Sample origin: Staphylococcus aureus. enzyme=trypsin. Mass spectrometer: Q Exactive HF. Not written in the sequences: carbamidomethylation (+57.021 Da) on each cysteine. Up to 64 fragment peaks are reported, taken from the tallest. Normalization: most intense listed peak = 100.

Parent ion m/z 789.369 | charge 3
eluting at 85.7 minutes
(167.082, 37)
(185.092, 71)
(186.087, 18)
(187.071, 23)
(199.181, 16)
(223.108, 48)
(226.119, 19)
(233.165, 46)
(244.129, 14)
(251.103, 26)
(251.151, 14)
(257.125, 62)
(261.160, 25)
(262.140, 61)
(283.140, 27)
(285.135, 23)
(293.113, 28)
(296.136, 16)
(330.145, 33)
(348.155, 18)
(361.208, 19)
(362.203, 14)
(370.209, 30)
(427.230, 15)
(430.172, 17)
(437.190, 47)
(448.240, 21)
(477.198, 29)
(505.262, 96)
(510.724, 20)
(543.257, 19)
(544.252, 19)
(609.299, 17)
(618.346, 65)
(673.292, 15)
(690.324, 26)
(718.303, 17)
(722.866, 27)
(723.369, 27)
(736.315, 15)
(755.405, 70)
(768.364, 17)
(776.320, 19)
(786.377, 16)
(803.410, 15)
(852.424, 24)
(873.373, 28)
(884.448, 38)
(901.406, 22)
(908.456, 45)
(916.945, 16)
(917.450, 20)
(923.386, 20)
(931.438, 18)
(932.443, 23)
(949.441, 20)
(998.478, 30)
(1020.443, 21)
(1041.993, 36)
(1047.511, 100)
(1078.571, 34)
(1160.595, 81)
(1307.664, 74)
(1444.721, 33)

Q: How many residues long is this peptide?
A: It has 21 residues.

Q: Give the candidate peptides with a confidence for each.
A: DAPSYETSAHFIYEHLGSVDK
P(correct): 99%

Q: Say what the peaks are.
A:
  167.082 internal-PS-H2O
  185.092 internal-PS
  187.071 b2+
  223.108 internal-SY-CO
  233.165 internal-FI-CO
  244.129 y2-H2O+
  251.103 internal-SY
  251.151 internal-HL
  261.160 internal-FI
  262.140 y2+
  285.135 internal-HF
  293.113 internal-YE
  296.136 internal-SAH
  330.145 internal-PSY-H2O
  348.155 internal-PSY
  361.208 y3+
  430.172 internal-YEH
  448.240 y4+
  477.198 internal-PSYE
  505.262 y5+
  543.257 internal-IYEH
  618.346 y6+
  722.866 y12++
  723.369 y12++ M+1
  755.405 y7+
  852.424 y15++
  884.448 y8+
  916.945 y16++
  917.450 y16++ M+1
  998.478 y17++
  1041.993 y18++
  1047.511 y9+
  1160.595 y10+
  1307.664 y11+
  1444.721 y12+

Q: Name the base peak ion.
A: What appears at m/z 1047.511 is y9+, namely the last 9 residues (YEHLGSVDK), charge 1+.

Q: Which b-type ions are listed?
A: b2.